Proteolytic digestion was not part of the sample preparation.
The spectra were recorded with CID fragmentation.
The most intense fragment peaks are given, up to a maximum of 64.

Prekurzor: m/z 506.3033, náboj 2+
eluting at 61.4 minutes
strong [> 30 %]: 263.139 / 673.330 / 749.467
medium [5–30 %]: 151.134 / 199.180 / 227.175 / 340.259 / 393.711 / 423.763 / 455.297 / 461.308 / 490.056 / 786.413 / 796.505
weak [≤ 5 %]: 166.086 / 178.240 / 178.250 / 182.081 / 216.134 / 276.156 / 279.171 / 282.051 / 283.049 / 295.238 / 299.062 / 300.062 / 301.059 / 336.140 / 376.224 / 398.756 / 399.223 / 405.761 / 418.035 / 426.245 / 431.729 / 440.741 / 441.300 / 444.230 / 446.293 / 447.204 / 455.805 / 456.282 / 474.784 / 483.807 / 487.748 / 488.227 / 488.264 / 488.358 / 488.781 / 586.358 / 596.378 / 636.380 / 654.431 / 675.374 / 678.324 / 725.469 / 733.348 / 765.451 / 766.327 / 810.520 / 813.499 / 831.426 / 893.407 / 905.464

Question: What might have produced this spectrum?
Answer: TPARPLLPF
Posterior probability: 0.99

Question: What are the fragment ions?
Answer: {"166.086": "y1", "263.139": "y2", "376.224": "y3", "586.358": "y5", "813.499": "y7", "426.245": "b4", "636.380": "b6", "749.467": "b7", "423.763": "b8²⁺", "199.180": "int. LL-CO", "227.175": "int. LL"}

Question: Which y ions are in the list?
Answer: y1, y2, y3, y5 and y7.

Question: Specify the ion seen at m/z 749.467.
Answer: Peak m/z 749.467 -> b7: the first 7 residues (TPARPLL), charge 1+.